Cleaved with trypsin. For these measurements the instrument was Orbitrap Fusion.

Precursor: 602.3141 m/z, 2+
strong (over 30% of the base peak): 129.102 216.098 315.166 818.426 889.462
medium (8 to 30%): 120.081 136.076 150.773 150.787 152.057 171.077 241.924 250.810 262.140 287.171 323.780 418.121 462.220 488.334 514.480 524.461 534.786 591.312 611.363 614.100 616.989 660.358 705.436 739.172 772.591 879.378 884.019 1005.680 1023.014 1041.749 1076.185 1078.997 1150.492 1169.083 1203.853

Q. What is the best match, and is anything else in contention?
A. SGAVASAVVAEDK
Estimated probability: 99%

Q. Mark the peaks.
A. 129.102 is y1-H2O, 216.098 is b3, 262.140 is y2, 287.171 is a4, 315.166 is b4, 462.220 is y4, 660.358 is y6, 818.426 is y8, 889.462 is y9

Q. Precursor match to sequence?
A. The calculated m/z comes out at 602.3144, for an error of -0.5 ppm.